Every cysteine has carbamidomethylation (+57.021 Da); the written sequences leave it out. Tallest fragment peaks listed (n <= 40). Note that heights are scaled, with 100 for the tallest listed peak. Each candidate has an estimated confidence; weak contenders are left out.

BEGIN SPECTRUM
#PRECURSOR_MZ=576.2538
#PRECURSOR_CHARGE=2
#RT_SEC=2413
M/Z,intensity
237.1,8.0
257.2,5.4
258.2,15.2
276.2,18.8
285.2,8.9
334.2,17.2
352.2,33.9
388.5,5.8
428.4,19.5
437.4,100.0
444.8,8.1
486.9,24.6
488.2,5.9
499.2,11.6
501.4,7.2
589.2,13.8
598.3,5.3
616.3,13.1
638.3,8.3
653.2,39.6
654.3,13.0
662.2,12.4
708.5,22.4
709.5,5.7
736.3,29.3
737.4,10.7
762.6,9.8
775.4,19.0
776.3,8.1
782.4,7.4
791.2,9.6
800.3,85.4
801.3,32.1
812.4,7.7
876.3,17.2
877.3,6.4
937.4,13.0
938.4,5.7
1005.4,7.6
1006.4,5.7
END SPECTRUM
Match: DVHFTM[Oxidation]EEK
How sure: 99%
Modifications: oxidation on M6
Elemental formula: C49H74N12O18S
Monoisotopic mass: 1150.4965 Da
Mass error: -3.0 ppm
From protein: Protein translocase subunit SecA (secA, Q6MR29)
Organism: Bdellovibrio bacteriovorus
Ions assigned:
y2-H2O+	258.2
y2+	276.2
b3-H2O+	334.2
b3+	352.2
b4+	499.2
y5+	653.2
y5+ 13C	654.3
y6-H2O+	782.4
y6+	800.3
y6+ 13C	801.3
b7+	876.3
b7+ 13C	877.3
y7+	937.4
y7+ 13C	938.4
b8+	1005.4
b8+ 13C	1006.4

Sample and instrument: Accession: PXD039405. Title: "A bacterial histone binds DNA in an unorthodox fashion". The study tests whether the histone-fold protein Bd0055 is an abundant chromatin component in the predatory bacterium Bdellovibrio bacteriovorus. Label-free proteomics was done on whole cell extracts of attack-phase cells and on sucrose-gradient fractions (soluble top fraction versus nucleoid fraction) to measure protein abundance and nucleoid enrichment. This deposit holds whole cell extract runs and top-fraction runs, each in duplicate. The sample: organism: Bdellovibrio bacteriovorus; material: cells; extract: sucrose gradient top fraction (soluble cytosolic proteins); method: LTQ Orbitrap Velos, CID, 120 min stepped gradient. For digestion, trypsin was used. Ions fragmented via CID. Expect fragment mass errors of up to 0.5 m/z.